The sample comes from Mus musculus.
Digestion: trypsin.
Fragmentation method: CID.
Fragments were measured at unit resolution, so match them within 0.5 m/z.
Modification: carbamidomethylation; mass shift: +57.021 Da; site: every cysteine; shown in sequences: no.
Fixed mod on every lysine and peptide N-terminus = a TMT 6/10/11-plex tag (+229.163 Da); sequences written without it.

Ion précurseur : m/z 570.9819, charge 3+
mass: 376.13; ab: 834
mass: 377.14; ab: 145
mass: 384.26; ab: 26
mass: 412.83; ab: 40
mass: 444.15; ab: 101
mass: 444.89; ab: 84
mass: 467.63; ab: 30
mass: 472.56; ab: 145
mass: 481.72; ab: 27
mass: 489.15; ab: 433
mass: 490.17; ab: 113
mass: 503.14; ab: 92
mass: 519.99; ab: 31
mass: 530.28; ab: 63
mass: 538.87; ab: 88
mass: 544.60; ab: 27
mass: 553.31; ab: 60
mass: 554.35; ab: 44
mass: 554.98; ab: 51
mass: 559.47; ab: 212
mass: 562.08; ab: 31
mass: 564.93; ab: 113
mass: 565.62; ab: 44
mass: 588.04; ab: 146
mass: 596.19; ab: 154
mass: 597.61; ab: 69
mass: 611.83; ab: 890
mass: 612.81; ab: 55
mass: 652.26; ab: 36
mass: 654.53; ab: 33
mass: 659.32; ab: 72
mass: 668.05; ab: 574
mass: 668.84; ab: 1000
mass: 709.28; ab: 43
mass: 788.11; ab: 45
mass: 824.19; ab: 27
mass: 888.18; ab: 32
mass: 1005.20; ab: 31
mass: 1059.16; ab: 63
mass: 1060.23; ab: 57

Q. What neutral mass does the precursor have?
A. 1709.924 Da, which is the difference m/z − 1.00728 multiplied by 3.

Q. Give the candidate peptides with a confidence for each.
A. SDQLDVGDYIK
Conf.: 99%

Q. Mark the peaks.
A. y1 at 376.13, y2 at 489.15, y3 at 652.26, y4 2+ at 384.26, y5 at 824.19, y5 2+ at 412.83, b5 at 788.11, b6 2+ at 444.15, b7 2+ at 472.56, b8 at 1059.16, b8 2+ at 530.28, b9 2+ at 611.83, b10 2+ at 668.05, b10-H2O 2+ at 659.32, p-H2O 3+ at 564.93, y1 13C at 377.14, y2 13C at 490.17

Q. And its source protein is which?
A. Glutamate receptor-interacting protein 1 (Grip1, Q925T6), residues 92 to 102.

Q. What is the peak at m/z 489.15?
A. Ion y2 is the peak at m/z 489.15: the last 2 residues (IK), charge 1+.

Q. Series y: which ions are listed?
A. y1, y2, y3, y4 and y5.

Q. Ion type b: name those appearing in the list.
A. b5, b6, b7, b8, b9 and b10.